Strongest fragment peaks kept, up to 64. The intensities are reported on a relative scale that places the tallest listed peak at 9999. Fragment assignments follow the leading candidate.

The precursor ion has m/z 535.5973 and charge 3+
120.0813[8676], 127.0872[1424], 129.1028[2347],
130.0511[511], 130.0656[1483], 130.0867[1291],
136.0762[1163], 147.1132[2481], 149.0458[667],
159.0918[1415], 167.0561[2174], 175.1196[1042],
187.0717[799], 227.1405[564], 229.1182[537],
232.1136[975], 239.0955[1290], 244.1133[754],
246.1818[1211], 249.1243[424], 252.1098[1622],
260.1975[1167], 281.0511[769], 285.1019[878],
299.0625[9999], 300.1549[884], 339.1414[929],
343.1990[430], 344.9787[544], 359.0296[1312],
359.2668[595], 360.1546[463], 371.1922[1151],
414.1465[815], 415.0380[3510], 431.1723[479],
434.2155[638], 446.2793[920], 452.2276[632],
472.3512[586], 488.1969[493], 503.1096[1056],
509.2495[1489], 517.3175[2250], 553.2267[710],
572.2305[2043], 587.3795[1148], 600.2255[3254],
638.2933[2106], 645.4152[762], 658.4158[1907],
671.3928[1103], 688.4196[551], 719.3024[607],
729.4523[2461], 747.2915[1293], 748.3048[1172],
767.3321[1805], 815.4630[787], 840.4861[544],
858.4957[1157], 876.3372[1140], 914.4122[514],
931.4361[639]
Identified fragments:
y1 147.1132
y2 246.1818
y3 359.2668
y4 472.3512
y5 587.3795
y6 658.4158
y7 729.4523
y8 858.4957
b2 285.1019
b3 414.1465
b4 600.2255
b5 747.2915
b6 876.3372
y1-18 129.1028
y1-17 130.0867
y8-18 840.4861
a4 572.2305
a5 719.3024
ADL internal 300.1549
AADL internal 371.1922
immonium F 120.0813
immonium W 159.0918
Suggested sequence: HM[Oxidation]EWFEAADLIVK
Probability: 99%
Modified residues: oxidation on M2
Chemical formula: C74H109N17O21S
Theoretical neutral mass: 1603.7705 Da
Precursor mass error: -0.2 ppm
Bond coverage: 11 of 12
Residues the ladder does not order: H1-M2

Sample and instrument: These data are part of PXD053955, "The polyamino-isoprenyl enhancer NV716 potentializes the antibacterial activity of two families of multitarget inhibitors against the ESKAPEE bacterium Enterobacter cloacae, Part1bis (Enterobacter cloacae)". The material is from Enterobacter cloacae. Cells treated overnight with probe plus NV716 were bead-lysed, clicked to desthiobiotin-PEG3-azide and enriched on streptavidin. Proteins ran briefly into a NuPAGE gel and were trypsin digested. LC-MS/MS ran on a Q Exactive Plus with HCD, label-free quantification. The sample: strain: ATCC 23355; material: cell lysate; extract: streptavidin enrichment of click-labelled proteins. For digestion, trypsin was used. Tandem mass spectra were obtained on Q Exactive Plus. Note that fragments of known charge are reported as if singly charged.